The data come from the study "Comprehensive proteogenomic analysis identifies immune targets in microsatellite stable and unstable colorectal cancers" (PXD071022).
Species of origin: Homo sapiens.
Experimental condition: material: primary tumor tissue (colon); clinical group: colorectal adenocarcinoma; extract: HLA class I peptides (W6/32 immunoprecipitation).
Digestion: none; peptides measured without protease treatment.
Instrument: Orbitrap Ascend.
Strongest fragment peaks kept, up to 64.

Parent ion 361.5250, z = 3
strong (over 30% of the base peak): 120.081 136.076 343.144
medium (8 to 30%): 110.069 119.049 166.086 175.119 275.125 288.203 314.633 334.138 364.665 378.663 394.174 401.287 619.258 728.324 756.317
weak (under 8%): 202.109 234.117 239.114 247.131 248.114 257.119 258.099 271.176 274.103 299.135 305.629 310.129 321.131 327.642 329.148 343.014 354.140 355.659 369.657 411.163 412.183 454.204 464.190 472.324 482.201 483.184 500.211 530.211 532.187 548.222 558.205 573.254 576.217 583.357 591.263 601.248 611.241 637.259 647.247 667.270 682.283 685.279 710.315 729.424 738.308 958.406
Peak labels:
immonium H	110.07
y2	288.20
y3	401.29
y1	175.12
y4	472.32
b5	611.24
b3	354.14
b6	682.28
b4	483.18
y6	729.42
y2-NH3	271.18
y5-NH3	583.36
Likeliest peptide: DTHEQAILR, very strong
Formula: C45H75N15O16
Calculated mass: 1081.5516 Da
Precursor error: +1.4 ppm
Share of listed intensity explained: 16%
Bond coverage: 6 of 8
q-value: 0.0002
From protein: Dolichyl-diphosphooligosaccharide--protein glycosyltransferase subunit 2 (RPN2, P04844)
Location: 281-289
Species: Homo sapiens
Observed mass: 1081.553 Da
Order not shown by the fragments: D1-H3